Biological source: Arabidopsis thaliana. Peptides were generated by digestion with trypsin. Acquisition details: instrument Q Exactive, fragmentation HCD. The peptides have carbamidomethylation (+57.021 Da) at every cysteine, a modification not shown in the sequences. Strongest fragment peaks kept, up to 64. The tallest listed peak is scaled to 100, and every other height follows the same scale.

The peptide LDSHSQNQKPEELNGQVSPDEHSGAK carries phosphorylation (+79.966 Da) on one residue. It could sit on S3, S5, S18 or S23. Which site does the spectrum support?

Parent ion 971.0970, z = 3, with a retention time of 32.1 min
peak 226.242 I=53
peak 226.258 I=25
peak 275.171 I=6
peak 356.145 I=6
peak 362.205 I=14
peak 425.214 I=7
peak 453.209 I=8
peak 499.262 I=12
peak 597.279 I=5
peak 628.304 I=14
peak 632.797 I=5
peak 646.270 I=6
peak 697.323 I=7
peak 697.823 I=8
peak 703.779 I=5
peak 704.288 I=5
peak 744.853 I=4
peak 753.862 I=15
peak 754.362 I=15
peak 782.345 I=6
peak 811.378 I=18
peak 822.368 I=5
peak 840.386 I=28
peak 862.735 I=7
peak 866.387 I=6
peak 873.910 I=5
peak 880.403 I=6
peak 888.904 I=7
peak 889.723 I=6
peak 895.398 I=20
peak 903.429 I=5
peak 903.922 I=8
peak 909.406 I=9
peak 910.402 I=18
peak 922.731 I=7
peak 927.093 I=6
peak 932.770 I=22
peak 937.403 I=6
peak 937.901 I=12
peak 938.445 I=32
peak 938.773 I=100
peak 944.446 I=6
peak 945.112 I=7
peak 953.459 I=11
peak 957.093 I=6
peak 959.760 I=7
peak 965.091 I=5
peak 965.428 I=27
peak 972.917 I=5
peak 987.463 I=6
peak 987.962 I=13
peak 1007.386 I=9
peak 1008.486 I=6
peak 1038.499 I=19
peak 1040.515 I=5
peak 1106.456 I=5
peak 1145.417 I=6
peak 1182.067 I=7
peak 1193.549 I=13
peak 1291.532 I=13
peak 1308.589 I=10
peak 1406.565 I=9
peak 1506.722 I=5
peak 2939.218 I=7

The fragment evidence, y4 at 362.205, y6 at 628.304 and y8 at 840.386, agrees with S18 but not with S23. Looking at b13++ at 753.862, b9 at 1038.499 and y12 at 1291.532, the match is with S18, not with S5. S18 fits b13++ at 753.862, b9 at 1038.499 and y12 at 1291.532; the alternative, S3, fails to. The site is S18, and the peptide is written LDSHSQNQKPEELNGQVS(ph)PDEHSGAK.

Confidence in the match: firm, 99%
Peak labels: 275.171 = y3 | 356.145 = int(PEE) | 362.205 = y4 | 425.214 = a4 | 453.209 = b4 | 499.262 = y5 | 597.279 = y12-H3PO4++ | 628.304 = y6 | 632.797 = b11++ | 646.270 = y12++ | 697.323 = b12++ | 697.823 = b12++ M+1 | 744.853 = b13-H2O++ | 753.862 = b13++ | 754.362 = b13++ M+1 | 782.345 = b7 | 822.368 = y8-H2O | 840.386 = y8 | 903.429 = b16++ | 909.406 = y9-H3PO4 | 910.402 = b8 | 937.403 = y17++ | 937.901 = y17++ M+1 | 938.445 = p-H3PO4+++ | 938.773 = p-H3PO4+++ M+1 | 944.446 = b17-NH3++ | 965.091 = p-H2O+++ | 965.428 = p-NH3+++ | 987.463 = b18-H3PO4++ | 1007.386 = y9 | 1008.486 = y10-H3PO4 | 1038.499 = b9 | 1106.456 = y10 | 1193.549 = y12-H3PO4 | 1291.532 = y12 | 1506.722 = b13